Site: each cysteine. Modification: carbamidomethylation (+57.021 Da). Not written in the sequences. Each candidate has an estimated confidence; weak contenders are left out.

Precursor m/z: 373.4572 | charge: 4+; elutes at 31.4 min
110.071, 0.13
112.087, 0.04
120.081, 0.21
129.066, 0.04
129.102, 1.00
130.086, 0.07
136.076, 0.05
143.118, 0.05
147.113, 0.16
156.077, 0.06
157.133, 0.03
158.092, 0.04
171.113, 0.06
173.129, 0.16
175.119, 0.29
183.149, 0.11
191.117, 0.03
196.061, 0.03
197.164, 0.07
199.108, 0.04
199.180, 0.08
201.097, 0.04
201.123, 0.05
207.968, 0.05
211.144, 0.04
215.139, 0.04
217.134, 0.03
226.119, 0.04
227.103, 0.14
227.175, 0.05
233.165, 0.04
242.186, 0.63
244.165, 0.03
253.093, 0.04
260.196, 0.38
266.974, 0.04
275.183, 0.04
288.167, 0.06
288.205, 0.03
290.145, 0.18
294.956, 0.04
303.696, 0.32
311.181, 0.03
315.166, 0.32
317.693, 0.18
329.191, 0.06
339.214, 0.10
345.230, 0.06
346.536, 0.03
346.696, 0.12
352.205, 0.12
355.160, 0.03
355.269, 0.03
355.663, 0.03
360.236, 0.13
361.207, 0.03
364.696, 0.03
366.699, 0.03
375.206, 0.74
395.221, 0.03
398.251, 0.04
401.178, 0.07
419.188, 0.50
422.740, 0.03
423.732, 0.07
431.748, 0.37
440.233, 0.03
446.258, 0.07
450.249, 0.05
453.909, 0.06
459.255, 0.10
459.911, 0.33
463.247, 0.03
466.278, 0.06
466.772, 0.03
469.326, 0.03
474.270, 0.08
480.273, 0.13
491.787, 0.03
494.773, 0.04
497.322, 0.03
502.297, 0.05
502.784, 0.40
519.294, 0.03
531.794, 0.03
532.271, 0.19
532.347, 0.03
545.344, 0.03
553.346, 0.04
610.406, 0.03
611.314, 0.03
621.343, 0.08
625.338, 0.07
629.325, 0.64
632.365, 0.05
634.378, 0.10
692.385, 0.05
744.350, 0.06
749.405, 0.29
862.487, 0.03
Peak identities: 175.119 y1, 290.145 y2, 419.188 y3, 532.271 y4, 629.325 y5, 315.166 y5++, 744.350 y6, 625.338 y10++, 459.911 y12+++, 171.113 b2, 610.406 b6, 862.487 b8, 431.748 b8++, 288.167 b8+++, 480.273 b9++, 158.092 y1-NH3, 401.178 y3-H2O, 611.314 y5-H2O, 422.740 b8-H2O++, 143.118 a2, 398.251 int GALR, 110.071 immonium H, 112.087 immonium R-NH3
Proposed peptides: {"LGALRVHDPLEDR": "very strong, 99%"}
Mods: none
Monoisotopic mass: 1489.8001 Da
Mass error: -0.3 ppm
Explained intensity: 32%
Cleavages seen: 10 of 12
Neutral mass: 1489.800 Da

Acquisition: The sample: run type: standard. Fragmentation | HCD. No biological sample was used; the peptides were synthesised.